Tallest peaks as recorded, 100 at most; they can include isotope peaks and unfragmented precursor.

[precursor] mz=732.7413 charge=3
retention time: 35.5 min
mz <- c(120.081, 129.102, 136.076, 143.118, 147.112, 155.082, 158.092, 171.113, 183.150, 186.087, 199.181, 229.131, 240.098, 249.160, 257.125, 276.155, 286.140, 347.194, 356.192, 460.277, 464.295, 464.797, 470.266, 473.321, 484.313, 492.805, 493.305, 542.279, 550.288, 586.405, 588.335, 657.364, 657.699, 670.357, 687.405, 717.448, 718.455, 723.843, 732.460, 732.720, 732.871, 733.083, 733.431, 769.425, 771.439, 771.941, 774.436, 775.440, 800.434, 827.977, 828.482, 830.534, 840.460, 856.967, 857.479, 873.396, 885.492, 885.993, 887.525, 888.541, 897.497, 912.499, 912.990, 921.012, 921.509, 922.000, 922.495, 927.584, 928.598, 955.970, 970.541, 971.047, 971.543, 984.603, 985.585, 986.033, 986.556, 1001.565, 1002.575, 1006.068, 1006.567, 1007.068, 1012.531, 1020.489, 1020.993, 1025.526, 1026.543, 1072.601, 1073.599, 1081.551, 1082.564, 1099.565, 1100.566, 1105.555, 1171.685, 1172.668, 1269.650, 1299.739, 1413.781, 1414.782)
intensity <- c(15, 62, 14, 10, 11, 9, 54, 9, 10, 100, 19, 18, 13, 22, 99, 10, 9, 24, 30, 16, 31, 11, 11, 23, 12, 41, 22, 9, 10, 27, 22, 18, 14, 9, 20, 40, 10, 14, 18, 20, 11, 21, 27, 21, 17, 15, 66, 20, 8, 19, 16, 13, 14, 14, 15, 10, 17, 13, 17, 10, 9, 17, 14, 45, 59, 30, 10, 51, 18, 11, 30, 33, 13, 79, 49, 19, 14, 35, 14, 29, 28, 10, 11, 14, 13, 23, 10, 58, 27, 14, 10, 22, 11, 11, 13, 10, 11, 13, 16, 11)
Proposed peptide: NAAVADIKNQVANLSVQIAEK
Est. probability: 0.99
Formula: C94H162N28O32
Theoretical neutral mass: 2195.1910 Da
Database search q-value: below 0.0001
Residues the ladder does not order: N1-A2
Annotated peaks: b2 186.087; b3 257.125; y7 774.436; y1-H2O 129.102; y17++ isotope 921.509; y10 1072.601; a2 158.092; y17++ 921.012; y9 1001.565; y18++ isotope 971.047; y18++ 970.541; b4 356.192; y19++ 1006.068; y19++ isotope 1006.567; y10 isotope 1073.599; y3 347.194; b10 1025.526; y5 588.335; y7 isotope 775.440; y6 687.405; y15++ 827.977; a3 229.131; y16++ 885.492; y8 887.525; y17-NH3++ 912.499; y14++ 771.439; y15++ isotope 828.482; y4 460.277; y13 1413.781; y14++ isotope 771.941; y9 isotope 1002.575; y16++ isotope 885.993; y18++ 2nd isotope 971.543; y11 1171.685; y12 1299.739; b3-NH3 240.098; y13 isotope 1414.782; y1 147.112; y19++ 2nd isotope 1007.068; int(AV-CO) 143.118; y2 276.155; int(AV) 171.113; int(VAD) 286.140
Further peaks fit a co-eluting peptide: LLKELNDADSIGPIMLGLRK, charge 3, m/z 732.76; its peaks: y4 473.321; b4 484.313; y5 586.405; y6 717.448; y7 830.534; y8 927.584; y9 984.603; b9 1012.531; b10 1099.565

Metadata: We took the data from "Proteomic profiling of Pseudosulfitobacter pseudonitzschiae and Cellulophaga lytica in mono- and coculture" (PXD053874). Species listed for the study: Cellulophaga lytica and Pseudosulfitobacter pseudonitzschiae. Experimental condition: material: cells from agar colonies; medium: RMAR agar (1.2% agar). Peptides were produced with trypsin as the protease. The peptide ions were fragmented by HCD; the mass spectrometer was Orbitrap Exploris 480.